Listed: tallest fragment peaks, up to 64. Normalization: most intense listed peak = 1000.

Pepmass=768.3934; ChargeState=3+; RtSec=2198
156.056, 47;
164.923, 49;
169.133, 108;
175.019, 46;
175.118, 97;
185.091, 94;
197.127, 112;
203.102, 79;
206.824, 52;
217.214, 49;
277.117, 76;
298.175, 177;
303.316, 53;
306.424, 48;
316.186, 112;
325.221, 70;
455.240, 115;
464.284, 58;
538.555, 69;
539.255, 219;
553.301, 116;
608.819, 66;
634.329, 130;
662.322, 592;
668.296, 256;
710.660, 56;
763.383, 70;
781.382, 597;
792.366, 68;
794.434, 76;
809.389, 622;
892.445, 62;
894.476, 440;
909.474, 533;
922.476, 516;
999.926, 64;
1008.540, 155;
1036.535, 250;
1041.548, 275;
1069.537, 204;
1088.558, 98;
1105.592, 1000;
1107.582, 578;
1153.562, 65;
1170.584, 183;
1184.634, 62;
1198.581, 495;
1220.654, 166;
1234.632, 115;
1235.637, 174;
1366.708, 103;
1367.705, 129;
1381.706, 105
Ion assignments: y(1) +R at 175.12 | y(4) +NYS at 539.26 | y(5) +E at 668.30 | y(6) +L at 781.38 | y(7) +K at 909.47 | y(7)++ at 455.24 | y(8) +V at 1008.54 | y(9) +P at 1105.59 | y(9)++ at 553.30 | y(10) +E at 1234.63 | y(11) +F at 1381.71 | b(6) at 662.32 | b(7) +F at 809.39 | b(8) +L at 922.48 | b(9) +F at 1069.54 | b(10) +E at 1198.58 | y(7)-NH3 at 892.45 | y(9)-NH3 at 1088.56 | y(10)-H2O++ at 608.82 | b(7)-NH3 at 792.37 | a(6) at 634.33 | a(8) at 894.48 | a(9) at 1041.55 | a(10) at 1170.58 | int. PV-CO at 169.13 | int. PV at 197.13 | int. EF at 277.12 | int. PVK at 325.22 | y(10) isotope at 1235.64
Ranked matches: {"RFAGTEFLFEPVKLENYSR": "99%"}
Modified residues: none; Calculated mass: 2302.1746 Da; Precursor mass error: -7.0 ppm; Intensity explained: 75%; Bonds covered: 11 of 18; Source protein: Tryptophan halogenase (Fjoh_1110, A5FKY4); Residues: 262-280; Species: Flavobacterium johnsoniae; Measured neutral mass: 2302.158 Da; Order not fixed by the main ion series: R1-E6, N16-S18

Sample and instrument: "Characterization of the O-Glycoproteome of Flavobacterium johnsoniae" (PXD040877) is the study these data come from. The material is from Flavobacterium johnsoniae UW101. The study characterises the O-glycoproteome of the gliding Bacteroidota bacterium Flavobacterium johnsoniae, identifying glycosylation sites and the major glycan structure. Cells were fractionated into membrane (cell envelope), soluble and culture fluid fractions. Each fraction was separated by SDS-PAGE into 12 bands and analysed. Sample details: strain: UW101; material: soluble fraction; extract: SDS-PAGE gel bands, trypsin digest. Proteins were digested with trypsin. The instrument used was Orbitrap Fusion Lumos.